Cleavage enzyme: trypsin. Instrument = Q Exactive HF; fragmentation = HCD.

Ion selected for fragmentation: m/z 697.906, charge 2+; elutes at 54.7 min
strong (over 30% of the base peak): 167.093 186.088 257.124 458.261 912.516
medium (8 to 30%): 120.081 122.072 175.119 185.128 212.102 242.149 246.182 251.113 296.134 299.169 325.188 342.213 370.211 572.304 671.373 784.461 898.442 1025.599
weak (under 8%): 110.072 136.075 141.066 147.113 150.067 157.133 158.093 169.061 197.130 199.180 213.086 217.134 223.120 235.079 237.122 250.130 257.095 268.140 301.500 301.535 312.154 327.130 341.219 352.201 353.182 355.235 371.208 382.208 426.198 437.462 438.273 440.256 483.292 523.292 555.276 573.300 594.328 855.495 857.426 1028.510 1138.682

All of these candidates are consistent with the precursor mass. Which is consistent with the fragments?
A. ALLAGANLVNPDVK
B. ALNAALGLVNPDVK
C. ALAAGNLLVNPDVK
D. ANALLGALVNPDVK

D

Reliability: very strong, 99%
Marked peaks:
m/z 147.11: y1
m/z 157.13: int. AL-28
m/z 158.09: a2
m/z 169.06: b2-17
m/z 185.13: int. AL
m/z 186.09: b2
m/z 212.10: int. NP
m/z 213.09: int. PD
m/z 242.15: int. LGA
m/z 246.18: y2
m/z 257.12: b3
m/z 299.17: int. NAL
m/z 312.15: int. PDV
m/z 327.13: int. NPD
m/z 341.22: int. GALV
m/z 342.21: a4
m/z 352.20: b4-18
m/z 353.18: b4-17
m/z 355.24: int. ALLG
m/z 370.21: b4
m/z 426.20: int. VNPD
m/z 458.26: y4
m/z 483.29: b5
m/z 523.29: b6-17
m/z 555.28: y5-17
m/z 572.30: y5
m/z 594.33: b7-17
m/z 671.37: y6
m/z 784.46: y7
m/z 855.50: y8
m/z 912.52: y9
m/z 1025.60: y10
m/z 1138.68: y11